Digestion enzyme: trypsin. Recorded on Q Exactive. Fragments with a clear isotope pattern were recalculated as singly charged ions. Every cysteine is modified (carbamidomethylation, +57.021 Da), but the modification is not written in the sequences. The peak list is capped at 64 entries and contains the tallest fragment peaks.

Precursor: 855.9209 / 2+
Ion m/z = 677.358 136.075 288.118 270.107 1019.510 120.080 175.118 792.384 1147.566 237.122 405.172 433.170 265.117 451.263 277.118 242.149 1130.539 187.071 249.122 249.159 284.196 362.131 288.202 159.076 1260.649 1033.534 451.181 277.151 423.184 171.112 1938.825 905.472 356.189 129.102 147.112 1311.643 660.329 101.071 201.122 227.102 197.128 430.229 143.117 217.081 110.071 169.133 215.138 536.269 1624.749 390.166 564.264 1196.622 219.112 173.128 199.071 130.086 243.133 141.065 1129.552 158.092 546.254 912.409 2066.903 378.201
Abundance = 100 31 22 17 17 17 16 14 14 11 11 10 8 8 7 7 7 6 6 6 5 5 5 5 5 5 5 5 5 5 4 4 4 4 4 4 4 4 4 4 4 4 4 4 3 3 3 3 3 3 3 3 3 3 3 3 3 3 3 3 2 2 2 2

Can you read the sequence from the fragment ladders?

The precursor appears at m/z 855.9209 with charge 2+; its neutral mass is 1709.827 Da.

The y series goes from the C-terminus, and its starting value is water plus a proton (19.018):
y1 175.118: +156.100 = R
y2 288.202: +113.084 = L/I
y3 451.263: +163.061 = Y
y5 677.358: +226.095 = tentatively E + P, order unknown
y6 792.384: +115.026 = D
y7 905.472: +113.088 = L/I
y8 1019.510: +114.038 = N
y9 1147.566: +128.056 = Q
y10 1260.649: +113.083 = L/I
The gap from the last y ion to the whole peptide (MH+) is 450.19, which corresponds to a gap (residues unknown)

From the N-terminus, the b series, with one proton (1.007) as its origin:
b? 187.071: +186.064 = tentatively W, or A + D, or E + G, order unknown
b? 288.118: +101.047 = T
b? 451.181: +163.063 = Y
b? 564.264: +113.083 = L/I

From these steps alone: (186.064 Da)TYLQNLD(226.095 Da)YLR. Read L as L or I.

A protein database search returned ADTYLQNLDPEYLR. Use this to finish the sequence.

AD weighs 186.064, for the gap of 186.064.
PE weighs 226.095, for the gap of 226.095.
The whole peptide comes to 1709.826 Da, against 1709.827 measured.

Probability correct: 0.99
Peaks accounted for: 101.071: imm. Q | 136.075: imm. Y | 158.092: y1-NH3 | 159.076: a2 | 175.118: y1 | 187.071: b2 | 199.071: internal DT-H2O | 217.081: internal DT | 227.102: internal PE | 237.122: internal TY-CO | 242.149: internal LQ | 249.159: internal YL-CO | 265.117: internal TY | 270.107: b3-H2O | 277.151: internal YL | 288.118: b3 | 288.202: y2 | 356.189: internal LQN | 378.201: internal TYL | 390.166: internal PEY | 423.184: a4 | 433.170: b4-H2O | 451.181: b4 | 451.263: y3 | 536.269: a5 | 546.254: b5-H2O | 564.264: b5 | 660.329: y5-NH3 | 677.358: y5 | 792.384: y6 | 905.472: y7 | 1019.510: y8 | 1129.552: y9-H2O | 1130.539: y9-NH3 | 1147.566: y9 | 1260.649: y10